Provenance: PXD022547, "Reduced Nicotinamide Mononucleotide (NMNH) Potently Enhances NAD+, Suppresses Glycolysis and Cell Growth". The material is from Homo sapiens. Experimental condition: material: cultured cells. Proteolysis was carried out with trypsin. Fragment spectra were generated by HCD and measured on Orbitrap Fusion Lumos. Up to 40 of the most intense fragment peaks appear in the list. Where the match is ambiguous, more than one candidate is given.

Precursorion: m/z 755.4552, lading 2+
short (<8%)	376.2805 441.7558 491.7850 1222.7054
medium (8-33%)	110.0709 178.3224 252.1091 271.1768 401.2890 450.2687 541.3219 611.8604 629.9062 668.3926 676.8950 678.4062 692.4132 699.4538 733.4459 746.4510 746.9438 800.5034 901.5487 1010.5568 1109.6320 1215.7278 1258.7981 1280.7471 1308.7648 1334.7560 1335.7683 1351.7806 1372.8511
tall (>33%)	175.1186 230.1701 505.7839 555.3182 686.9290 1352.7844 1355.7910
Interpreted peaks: y1 +R at 175.1186, y3 +LI at 401.2890, y6 +AQV at 699.4538, y7 +T at 800.5034, y8 +T at 901.5487, y9 +K[TMT6plex] at 1258.7981, y9^2 at 629.9062, y10 +N at 1372.8511, y10^2 at 686.9290, b2 +HN at 252.1091, b6^2 at 441.7558, b7 +Q at 1010.5568, b7^2 at 505.7839, b8 +V at 1109.6320, b8^2 at 555.3182, b9 +L at 1222.7054, b9^2 at 611.8604, b10^2 +I at 668.3926, y2-NH3 at 271.1768, y10-NH3^2 at 678.4062, b4-H2O at 692.4132, precursor-H2O^2 at 746.4510, precursor-NH3^2 at 746.9438, immonium H at 110.0709, whole tag at 230.1701
Possible sequences:
1. HNK[TMT6plex]TTAQVLIR: 99%
Mods: a TMT 6/10/11-plex tag on K3
Calculated mass: 1508.8990 Da
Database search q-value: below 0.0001
Protein: Aldo-keto reductase family 1 member B1 (AKR1B1, P15121)
Position in protein: 241-251